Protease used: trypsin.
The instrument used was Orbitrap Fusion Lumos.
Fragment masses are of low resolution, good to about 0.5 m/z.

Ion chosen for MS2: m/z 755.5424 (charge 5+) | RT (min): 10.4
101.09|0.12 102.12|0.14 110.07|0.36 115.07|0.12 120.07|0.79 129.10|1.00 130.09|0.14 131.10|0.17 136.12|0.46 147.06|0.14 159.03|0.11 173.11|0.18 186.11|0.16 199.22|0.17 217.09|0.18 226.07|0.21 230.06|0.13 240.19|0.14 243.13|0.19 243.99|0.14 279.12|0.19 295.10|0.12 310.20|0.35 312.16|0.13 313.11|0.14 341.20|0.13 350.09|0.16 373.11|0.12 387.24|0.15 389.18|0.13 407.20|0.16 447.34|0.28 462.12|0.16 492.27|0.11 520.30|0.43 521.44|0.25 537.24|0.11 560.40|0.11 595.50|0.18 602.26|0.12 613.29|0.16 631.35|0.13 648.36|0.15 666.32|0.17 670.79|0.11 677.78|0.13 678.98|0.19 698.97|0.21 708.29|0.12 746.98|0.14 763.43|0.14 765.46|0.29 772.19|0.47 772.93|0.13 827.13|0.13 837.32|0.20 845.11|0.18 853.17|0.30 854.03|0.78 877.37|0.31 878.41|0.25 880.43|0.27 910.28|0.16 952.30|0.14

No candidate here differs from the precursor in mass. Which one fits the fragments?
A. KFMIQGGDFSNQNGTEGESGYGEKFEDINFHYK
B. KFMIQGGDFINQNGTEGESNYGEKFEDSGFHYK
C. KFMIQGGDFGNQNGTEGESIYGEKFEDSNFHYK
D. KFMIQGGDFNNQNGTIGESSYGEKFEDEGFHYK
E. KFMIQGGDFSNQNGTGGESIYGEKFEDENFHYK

E, that is, KFMIQGGDFSNQNGTGGESIYGEKFEDENFHYK. Matched b and y ions: 15 for A, 11 for B, 10 for C, 11 for D and 17 for E.

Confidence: confident, 99%
What each peak is:
y(1): 147.06
y(2): 310.20
y(3): 447.34
y(5): 708.29
y(6): 837.32
y(7): 952.30
y(12)^2: 772.19
b(3): 407.20
b(4): 520.30
b(5): 648.36
b(8): 877.37
b(11)^2: 613.29
y(1)-18: 129.10
b(3)-18: 389.18
b(5)-17: 631.35
a(1): 101.09
y(10)^2 or y(16)^3: 678.98
imm. H: 110.07
imm. F: 120.07
imm. Y: 136.12